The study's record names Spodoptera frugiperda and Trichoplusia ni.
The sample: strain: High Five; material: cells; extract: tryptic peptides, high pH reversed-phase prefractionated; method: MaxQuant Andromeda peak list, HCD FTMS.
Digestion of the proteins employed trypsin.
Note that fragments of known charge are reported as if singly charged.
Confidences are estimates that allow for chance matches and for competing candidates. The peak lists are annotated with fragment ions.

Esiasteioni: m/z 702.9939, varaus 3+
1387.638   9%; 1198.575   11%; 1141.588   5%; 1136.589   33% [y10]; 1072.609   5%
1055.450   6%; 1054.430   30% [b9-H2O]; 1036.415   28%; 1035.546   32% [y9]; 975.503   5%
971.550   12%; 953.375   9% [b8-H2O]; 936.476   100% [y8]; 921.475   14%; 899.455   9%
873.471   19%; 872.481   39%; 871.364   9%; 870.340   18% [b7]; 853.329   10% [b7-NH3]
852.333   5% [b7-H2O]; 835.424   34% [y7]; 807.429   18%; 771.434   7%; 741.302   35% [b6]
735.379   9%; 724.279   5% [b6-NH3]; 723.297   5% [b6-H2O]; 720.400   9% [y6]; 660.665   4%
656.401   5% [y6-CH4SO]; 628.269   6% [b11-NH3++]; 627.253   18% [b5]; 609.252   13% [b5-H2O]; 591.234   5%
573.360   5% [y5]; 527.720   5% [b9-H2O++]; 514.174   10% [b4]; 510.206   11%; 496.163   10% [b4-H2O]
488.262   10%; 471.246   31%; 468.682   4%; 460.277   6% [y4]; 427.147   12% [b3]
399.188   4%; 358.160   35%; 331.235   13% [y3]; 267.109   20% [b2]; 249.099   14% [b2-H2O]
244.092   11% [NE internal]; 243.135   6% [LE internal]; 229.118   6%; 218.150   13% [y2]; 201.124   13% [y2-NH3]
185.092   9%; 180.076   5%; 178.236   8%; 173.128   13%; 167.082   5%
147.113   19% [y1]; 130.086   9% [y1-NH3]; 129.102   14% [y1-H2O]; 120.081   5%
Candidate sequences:
1) EHC[Carbamidomethyl]SINETTVTDM[Oxidation]LELAK (0.99)
Formula: C86H143N23O34S2; Bond coverage: 16 of 17; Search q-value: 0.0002; Protein's organism: Spodoptera frugiperda; Neutral mass: 2105.960 Da; Residues the ladder does not order: E1-H2